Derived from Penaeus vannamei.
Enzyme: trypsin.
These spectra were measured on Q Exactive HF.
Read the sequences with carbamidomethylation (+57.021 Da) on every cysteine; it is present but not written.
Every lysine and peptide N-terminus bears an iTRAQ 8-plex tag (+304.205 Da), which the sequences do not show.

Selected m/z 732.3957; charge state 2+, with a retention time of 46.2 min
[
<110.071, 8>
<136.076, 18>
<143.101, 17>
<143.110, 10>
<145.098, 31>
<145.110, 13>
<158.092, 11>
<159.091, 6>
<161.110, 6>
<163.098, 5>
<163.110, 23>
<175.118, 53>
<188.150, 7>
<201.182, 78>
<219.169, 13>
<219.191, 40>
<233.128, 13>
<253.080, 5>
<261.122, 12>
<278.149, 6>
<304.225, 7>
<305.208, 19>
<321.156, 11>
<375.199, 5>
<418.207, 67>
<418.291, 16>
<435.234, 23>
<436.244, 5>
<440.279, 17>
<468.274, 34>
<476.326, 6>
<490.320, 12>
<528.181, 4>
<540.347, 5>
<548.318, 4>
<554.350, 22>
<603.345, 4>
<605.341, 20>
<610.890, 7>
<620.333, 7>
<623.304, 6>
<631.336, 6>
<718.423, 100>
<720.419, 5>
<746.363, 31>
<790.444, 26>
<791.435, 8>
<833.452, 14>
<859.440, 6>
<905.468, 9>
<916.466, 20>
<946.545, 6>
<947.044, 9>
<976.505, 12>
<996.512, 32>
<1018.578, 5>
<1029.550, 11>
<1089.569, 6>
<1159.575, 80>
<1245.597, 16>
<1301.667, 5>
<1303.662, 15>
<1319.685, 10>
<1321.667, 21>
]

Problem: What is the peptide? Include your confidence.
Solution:
- YYDLGLPYR, 0.99

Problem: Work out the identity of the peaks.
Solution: 136.076 -> imm. Y, 158.092 -> y1-NH3, 175.118 -> y1, 233.128 -> int(PY-CO), 261.122 -> int(PY), 321.156 -> y2-NH3, 418.207 -> y3-NH3, 435.234 -> y3, 440.279 -> a1, 468.274 -> b1, 548.318 -> y4, 603.345 -> a2, 605.341 -> y5, 631.336 -> b2, 718.423 -> y6, 746.363 -> b3, 833.452 -> y7, 859.440 -> b4, 916.466 -> b5, 996.512 -> y8, 1029.550 -> b6
Another precursor seems to contribute: LKEQIADGLSSGLTR/3 at m/z 732.77, with 620.333 -> y6, 790.444 -> y8, 905.468 -> y9, 976.505 -> y10